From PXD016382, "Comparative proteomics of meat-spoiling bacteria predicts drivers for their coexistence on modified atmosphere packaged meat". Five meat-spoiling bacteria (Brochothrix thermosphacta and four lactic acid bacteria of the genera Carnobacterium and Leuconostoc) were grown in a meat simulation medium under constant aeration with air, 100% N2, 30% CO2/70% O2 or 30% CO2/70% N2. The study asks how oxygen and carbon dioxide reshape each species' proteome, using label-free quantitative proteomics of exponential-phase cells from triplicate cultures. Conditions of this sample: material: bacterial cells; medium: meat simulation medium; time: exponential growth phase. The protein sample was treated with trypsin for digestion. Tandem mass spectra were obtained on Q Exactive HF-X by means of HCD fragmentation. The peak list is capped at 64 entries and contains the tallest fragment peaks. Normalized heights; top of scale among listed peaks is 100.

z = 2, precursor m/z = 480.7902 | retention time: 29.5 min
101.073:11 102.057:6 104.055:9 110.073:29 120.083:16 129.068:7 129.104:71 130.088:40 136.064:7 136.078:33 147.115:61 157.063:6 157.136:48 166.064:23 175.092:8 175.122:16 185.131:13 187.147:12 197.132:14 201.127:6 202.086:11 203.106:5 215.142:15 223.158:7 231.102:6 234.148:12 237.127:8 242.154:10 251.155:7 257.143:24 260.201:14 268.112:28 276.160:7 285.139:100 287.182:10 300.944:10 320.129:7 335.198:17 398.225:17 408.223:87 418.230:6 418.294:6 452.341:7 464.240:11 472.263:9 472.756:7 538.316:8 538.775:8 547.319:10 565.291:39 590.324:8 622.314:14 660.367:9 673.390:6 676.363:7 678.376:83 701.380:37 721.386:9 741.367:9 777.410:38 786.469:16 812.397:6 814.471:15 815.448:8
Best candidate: NVRPAYIK (confidence 90%)
Mods: none; Molecular formula: C44H73N13O11; Calculated monoisotopic mass: 959.5553 Da; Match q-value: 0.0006; Protein: Superoxide dismutase (RAK27_06305, A0AAW9JUK5); Residues: 176-183; Protein's organism: Carnobacterium maltaromaticum; Residues whose order the peaks leave open: N1-A5
Fragment ions:
101.073 11 ?
102.057 6 ?
104.055 9 ?
110.073 29 ?
120.083 16 ?
129.068 7 ?
129.104 71 y1-H2O
130.088 40 y1-NH3
136.064 7 ?
136.078 33 immonium Y
147.115 61 y1
157.063 6 ?
157.136 48 ?
166.064 23 ?
175.092 8 ?
175.122 16 ?
185.131 13 ?
187.147 12 ?
197.132 14 ?
201.127 6 ?
202.086 11 ?
203.106 5 ?
215.142 15 ?
223.158 7 ?
231.102 6 ?
234.148 12 ?
237.127 8 ?
242.154 10 ?
251.155 7 ?
257.143 24 ?
260.201 14 y2
268.112 28 ?
276.160 7 ?
285.139 100 ?
287.182 10 ?
300.944 10 ?
320.129 7 ?
335.198 17 ?
398.225 17 ?
408.223 87 ?
418.230 6 ?
418.294 6 ?
452.341 7 ?
464.240 11 ?
472.263 9 ?
472.756 7 ?
538.316 8 b5
538.775 8 ?
547.319 10 ?
565.291 39 ?
590.324 8 ?
622.314 14 ?
660.367 9 ?
673.390 6 a6
676.363 7 ?
678.376 83 ?
701.380 37 b6
721.386 9 ?
741.367 9 ?
777.410 38 ?
786.469 16 a7
812.397 6 ?
814.471 15 b7
815.448 8 ?
Apparently also in the isolation window: FHITETSK [z=2] - y2 234.148, b2 285.139, y3 335.198, b3 398.225, y4 464.240, y5 565.291, y6 678.376